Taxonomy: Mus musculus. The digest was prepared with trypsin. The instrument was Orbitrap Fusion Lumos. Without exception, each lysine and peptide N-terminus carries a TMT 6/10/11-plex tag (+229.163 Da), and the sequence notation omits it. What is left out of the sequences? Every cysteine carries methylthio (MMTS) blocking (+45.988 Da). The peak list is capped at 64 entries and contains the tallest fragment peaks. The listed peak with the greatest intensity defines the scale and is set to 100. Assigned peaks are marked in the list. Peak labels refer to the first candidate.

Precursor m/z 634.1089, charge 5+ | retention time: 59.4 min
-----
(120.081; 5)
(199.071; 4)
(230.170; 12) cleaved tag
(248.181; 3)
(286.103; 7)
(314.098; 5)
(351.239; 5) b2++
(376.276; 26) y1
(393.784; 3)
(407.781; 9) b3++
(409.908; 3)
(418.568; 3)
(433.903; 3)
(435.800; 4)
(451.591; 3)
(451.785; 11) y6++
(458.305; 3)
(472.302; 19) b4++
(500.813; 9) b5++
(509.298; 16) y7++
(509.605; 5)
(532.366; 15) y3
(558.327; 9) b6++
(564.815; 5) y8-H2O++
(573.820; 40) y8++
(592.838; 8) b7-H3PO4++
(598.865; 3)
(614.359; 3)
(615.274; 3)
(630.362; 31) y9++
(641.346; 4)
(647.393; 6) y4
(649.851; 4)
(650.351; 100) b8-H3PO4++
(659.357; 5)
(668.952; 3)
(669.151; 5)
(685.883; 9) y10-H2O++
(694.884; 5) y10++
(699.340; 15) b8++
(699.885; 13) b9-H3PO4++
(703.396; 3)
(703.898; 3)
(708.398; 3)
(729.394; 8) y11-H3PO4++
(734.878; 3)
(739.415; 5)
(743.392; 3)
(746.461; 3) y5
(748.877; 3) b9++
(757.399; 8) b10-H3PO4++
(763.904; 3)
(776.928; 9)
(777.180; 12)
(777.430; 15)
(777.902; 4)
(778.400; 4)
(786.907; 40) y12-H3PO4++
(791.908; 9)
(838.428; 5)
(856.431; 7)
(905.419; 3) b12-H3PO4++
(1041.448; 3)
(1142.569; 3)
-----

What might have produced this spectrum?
{"NKLEGDS(ph)DVDS(ph)ELEDRVDGVK": 0.99}

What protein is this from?
Unconventional myosin-XVIIIa (Myo18a, Q9JMH9), residues 1960 to 1980.

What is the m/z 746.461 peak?
For m/z 746.461, the assignment is y5: the last 5 residues (VDGVK), charge 1+.

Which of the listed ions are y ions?
y1, y3, y4, y5, y6, y7, y8, y9 and y10.